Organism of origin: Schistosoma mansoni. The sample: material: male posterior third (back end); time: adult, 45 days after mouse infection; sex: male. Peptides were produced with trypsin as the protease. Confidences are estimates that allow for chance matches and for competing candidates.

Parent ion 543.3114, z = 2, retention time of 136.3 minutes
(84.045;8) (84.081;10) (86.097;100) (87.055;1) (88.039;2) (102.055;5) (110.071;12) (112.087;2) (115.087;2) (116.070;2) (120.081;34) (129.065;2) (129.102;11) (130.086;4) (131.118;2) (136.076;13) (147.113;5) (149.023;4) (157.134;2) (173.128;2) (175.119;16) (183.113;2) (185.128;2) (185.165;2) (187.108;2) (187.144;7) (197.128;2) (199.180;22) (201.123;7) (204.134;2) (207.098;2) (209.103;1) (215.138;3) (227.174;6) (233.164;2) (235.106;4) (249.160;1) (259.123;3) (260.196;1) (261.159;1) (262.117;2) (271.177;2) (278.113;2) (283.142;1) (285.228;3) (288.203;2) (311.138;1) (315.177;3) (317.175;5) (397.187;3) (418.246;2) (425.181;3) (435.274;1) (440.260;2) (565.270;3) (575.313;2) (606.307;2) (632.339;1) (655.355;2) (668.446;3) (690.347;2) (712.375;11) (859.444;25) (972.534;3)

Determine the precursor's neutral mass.
With 1.00728 as the proton mass, (m/z − 1.00728) × 2 = 1084.608 Da.

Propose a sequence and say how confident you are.
IIFGGYFIR
Confidence in the match: 0.99
Runners-up: none

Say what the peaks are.
175.12 y1
288.20 y2
435.27 y3
655.36 y5
712.38 y6
859.44 y7
972.53 y8
227.17 b2
271.18 y2-NH3
418.25 y3-NH3
199.18 a2
233.16 IF-CO internal
261.16 IF internal
262.12 FGG internal
278.11 GGY internal
283.14 YF-CO internal
311.14 YF internal
425.18 FGGY internal
86.10 imm. L/I
112.09 imm. R-NH3
120.08 imm. F
136.08 imm. Y

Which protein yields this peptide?
4'-phosphopantetheine phosphatase (G4VQ30), residues 316 to 324.

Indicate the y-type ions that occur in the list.
y1, y2, y3, y5, y6, y7 and y8.

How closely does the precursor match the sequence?
The theoretical m/z is 543.3108, which gives an error of +1.2 ppm.